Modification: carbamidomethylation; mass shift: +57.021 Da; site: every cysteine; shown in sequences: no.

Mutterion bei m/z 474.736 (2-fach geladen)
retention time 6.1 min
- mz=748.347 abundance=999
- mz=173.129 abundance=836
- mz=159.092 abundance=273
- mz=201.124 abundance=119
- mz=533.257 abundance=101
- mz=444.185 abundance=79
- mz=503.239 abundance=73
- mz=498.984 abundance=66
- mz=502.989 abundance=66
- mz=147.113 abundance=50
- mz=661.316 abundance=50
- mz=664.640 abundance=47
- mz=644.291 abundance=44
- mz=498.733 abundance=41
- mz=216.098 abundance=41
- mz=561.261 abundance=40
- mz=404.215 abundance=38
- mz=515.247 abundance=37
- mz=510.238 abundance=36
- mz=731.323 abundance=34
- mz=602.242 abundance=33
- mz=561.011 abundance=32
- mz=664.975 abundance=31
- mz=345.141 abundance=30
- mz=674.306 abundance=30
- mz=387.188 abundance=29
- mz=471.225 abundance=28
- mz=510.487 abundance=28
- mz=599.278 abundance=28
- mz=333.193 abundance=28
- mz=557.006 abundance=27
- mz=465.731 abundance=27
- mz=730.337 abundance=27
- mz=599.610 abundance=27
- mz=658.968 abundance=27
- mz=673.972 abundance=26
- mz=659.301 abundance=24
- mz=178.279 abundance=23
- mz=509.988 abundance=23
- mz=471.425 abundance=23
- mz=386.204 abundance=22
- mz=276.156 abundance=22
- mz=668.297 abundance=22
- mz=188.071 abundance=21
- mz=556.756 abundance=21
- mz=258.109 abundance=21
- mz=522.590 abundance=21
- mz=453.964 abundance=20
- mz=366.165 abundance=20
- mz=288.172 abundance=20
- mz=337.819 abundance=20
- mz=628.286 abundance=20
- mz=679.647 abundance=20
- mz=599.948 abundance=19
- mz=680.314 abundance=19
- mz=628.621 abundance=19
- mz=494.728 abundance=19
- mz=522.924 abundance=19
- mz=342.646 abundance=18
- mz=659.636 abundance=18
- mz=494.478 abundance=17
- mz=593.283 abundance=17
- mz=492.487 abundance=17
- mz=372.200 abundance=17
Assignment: SISQEQEK (0.99)
Molecular formula: C38H65N11O17
Calculated monoisotopic mass: 947.4560 Da
Bond coverage: 6 of 7
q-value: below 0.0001
From protein: TBC1 domain family member 15 (TBC1D15, Q8TC07)
Location: 392-399
Precursor neutral mass: 947.457 Da
Residues whose order the peaks leave open: S1-I2
Fragment matches:
mz,ion
147.113,y1
173.129,a2
201.124,b2
216.098,SQ internal
258.109,QE internal
276.156,y2
345.141,SQE internal
366.165,y6-NH3(2+)
386.204,y3-H2O
387.188,y3-NH3
404.215,y3
465.731,precursor-H2O(2+)
515.247,y4-H2O
533.257,y4
644.291,y5-NH3
661.316,y5
730.337,y6-H2O
731.323,y6-NH3
748.347,y6

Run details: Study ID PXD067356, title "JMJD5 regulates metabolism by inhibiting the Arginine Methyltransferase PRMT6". The study covers Homo sapiens and Mus musculus. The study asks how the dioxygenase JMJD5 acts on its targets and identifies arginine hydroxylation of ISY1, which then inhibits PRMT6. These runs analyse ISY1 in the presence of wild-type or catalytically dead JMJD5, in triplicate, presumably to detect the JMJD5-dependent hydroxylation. Conditions of this sample: genotype: JMJD5 catalytically dead mutant. Proteolysis was carried out with trypsin. The spectra come from Orbitrap Fusion Lumos, and fragmentation was by HCD.